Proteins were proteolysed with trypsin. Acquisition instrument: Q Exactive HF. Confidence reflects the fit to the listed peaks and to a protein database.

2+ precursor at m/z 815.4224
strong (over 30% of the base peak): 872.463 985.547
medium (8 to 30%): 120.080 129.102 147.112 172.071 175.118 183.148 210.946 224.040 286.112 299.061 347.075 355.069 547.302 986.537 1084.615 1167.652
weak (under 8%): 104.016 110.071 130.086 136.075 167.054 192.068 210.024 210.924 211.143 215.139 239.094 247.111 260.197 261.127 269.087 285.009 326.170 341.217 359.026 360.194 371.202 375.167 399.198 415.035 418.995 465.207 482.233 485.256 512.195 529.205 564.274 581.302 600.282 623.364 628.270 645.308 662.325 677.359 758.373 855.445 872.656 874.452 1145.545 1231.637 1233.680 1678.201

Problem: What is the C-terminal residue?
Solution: The residue is arginine (R).

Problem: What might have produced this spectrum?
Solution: GNNLM[+15.9949]VLPLDQMLR
Confidence: confident
Close rivals: none

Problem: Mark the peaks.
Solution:
- 172.071: b2
- 175.118: y1
- 183.148: internal LP-28
- 211.143: internal LP
- 247.111: internal M[+15.9949]V
- 261.127: internal LM[+15.9949]
- 269.087: b3-17
- 286.112: b3
- 326.170: internal PLD
- 360.194: internal LM[+15.9949]V
- 371.202: a4
- 375.167: internal NLM[+15.9949]
- 399.198: b4
- 482.233: b5-64
- 529.205: b5-17
- 547.302: y4
- 581.302: b6-64
- 628.270: b6-17
- 645.308: b6
- 662.325: y5
- 758.373: b7
- 855.445: b8
- 872.463: y7
- 985.547: y8
- 1084.615: y9
- 1167.652: y10-64
- 1231.637: y10